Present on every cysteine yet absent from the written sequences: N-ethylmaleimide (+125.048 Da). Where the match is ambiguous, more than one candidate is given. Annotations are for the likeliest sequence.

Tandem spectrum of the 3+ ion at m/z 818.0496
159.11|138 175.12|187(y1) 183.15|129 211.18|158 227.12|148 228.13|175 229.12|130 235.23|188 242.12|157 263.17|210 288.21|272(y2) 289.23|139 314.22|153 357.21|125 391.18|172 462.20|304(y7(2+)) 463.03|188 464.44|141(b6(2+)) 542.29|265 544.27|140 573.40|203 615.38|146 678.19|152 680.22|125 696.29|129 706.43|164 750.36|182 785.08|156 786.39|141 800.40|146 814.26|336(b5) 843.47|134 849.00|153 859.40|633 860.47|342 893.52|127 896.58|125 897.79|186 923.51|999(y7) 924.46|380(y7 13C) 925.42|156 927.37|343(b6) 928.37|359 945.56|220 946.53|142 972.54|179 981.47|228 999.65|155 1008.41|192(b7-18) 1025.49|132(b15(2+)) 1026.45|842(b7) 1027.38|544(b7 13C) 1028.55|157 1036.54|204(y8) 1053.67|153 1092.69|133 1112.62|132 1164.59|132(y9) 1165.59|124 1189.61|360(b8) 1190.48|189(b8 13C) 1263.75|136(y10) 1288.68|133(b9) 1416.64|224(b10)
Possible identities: {"(ac)-HNYECLVYVQLPFM(ox)EDLR": "55%", "another sequence or form": "45%"}
Observed mass: 2451.127 Da

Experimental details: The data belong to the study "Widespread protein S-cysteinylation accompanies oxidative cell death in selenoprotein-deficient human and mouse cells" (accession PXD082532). The study covers Homo sapiens and Mus musculus. The study asks whether disrupting selenocysteine metabolism upstream of GPX4 drives oxidative cell death, measuring protein S-cysteinylation. PSTK-knockout human HT-1080 cells and Txnrd1-knockout mouse Pfa1 cells were treated with or without buthionine sulfoximine to deplete glutathione, in the presence of liproxstatin-1, and cysteinylated, NEM-capped and unmodified cysteines were quantified in the same run. Sample details: extract: in-gel tryptic digest. For digestion, trypsin was used. Fragmentation: HCD; instrument: Orbitrap Fusion Lumos. Fragment masses are of low resolution, good to about 0.5 m/z.